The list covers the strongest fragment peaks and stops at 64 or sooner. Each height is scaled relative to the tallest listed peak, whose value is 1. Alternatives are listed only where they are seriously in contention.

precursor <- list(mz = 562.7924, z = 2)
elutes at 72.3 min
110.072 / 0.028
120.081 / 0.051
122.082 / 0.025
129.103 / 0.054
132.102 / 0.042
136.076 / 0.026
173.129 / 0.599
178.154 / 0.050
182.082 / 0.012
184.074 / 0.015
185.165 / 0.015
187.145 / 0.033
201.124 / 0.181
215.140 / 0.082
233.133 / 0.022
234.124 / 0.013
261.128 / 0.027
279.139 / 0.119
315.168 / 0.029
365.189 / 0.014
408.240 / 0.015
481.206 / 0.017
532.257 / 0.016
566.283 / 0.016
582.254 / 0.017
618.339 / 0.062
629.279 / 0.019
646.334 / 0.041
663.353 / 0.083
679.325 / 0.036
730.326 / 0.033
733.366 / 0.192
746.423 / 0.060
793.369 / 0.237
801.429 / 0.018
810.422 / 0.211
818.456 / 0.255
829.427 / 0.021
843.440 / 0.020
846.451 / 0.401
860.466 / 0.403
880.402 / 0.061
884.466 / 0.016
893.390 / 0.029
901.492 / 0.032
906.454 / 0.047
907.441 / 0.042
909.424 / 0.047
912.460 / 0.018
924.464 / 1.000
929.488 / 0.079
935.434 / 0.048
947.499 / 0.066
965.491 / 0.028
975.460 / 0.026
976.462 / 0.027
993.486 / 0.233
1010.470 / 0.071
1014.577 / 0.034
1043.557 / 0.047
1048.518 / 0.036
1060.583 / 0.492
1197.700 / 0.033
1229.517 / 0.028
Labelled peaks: 132.102: y1 | 279.139: y2 | 663.353: y5 | 810.422: y6 | 924.464: y7 | 201.124: b2 | 315.168: b3 | 618.339: b5 | 733.366: b6 | 846.451: b7 | 993.486: b8 | 215.140: y2-CH4SO | 261.128: y2-H2O | 746.423: y6-CH4SO | 860.466: y7-CH4SO | 906.454: y7-H2O | 907.441: y7-NH3 | 829.427: b7-NH3 | 929.488: b8-CH4SO | 976.462: b8-NH3 | 173.129: a2 | 818.456: a7 | 965.491: a8 | 532.257: internal-RDIM(+15.99) | 120.081: F immonium
Proposed peptide: SLNFRDIM(+15.99)L (confident)
Molecular formula: C49H81N13O15S | Share of listed intensity explained: 70% | Bond coverage: 7 of 8 | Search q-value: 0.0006 | Measured neutral mass: 1123.570 Da | Order not fixed by the main ion series: S1-L2

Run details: Sample from Homo sapiens. Conditions of this sample: strain: HCT116; material: colon cancer cells. No enzymatic digestion preceded the measurement of these peptides. For these measurements the instrument was Orbitrap Fusion Lumos.